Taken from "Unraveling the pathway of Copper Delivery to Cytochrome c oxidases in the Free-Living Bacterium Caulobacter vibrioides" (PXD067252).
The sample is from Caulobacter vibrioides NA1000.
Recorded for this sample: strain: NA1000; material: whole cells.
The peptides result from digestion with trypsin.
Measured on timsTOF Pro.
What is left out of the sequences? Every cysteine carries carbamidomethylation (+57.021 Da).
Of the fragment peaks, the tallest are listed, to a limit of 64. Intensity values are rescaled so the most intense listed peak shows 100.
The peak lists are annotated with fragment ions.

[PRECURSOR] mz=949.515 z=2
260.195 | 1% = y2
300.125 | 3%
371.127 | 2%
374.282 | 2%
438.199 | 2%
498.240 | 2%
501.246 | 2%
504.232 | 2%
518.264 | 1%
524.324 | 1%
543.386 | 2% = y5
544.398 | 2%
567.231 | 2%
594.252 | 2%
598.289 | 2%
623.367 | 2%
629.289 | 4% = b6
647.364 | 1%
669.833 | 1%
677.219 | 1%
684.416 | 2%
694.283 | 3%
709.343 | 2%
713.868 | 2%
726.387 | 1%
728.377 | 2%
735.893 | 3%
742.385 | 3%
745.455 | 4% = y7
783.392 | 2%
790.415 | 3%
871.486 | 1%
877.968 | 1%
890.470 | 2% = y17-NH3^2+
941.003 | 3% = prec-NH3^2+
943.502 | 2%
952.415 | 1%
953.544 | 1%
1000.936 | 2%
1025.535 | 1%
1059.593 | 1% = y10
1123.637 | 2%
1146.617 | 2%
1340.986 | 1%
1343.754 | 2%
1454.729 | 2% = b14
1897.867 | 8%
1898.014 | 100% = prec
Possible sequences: {"TDINGQPIKGESDVALLK": "90%"}
Molecular formula: C82H140N22O29; Share of listed intensity explained: 60%; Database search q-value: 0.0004; From protein: Regulatory protein FlaEY (flaEY, P15345); Protein positions: 366-383; Residues the ladder does not order: T1-Q6, P7-I8, K9-E11, S12-D13, A15-L16, L17-K18